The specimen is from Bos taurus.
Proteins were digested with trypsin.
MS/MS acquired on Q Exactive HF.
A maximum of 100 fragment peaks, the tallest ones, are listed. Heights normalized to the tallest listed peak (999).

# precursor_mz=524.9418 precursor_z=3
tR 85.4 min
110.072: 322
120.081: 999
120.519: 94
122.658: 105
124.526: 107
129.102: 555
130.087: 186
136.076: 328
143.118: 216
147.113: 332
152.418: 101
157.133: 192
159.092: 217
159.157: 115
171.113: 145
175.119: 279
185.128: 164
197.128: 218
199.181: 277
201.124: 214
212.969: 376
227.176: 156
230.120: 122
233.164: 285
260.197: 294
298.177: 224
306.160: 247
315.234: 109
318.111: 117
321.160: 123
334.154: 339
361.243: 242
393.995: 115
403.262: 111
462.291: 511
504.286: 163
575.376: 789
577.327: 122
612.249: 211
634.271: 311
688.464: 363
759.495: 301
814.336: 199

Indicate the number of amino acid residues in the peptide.
13 residues long.

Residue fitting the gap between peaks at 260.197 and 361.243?
The step is 101.046; threonine (T) has residue mass 101.048 and matches it.

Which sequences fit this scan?
1. FWYDMAALLTTIK, probability 0.99

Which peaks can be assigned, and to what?
mz,ion
120.081,immonium F
575.376,y5
129.102,y1-H2O
462.291,y4
688.464,y6
334.154,b2
147.113,y1
136.076,immonium Y
759.495,y7
260.197,y2
199.181,internal LL-CO
306.160,a2
361.243,y3
159.092,immonium W
612.249,b4
157.133,internal AL-CO
130.087,y1-NH3
185.128,internal AL
227.176,internal LL
318.111,internal DMA

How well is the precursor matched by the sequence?
That is an error of -1.4 ppm, since the calculated m/z is 524.9425.

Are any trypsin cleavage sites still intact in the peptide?
None were missed.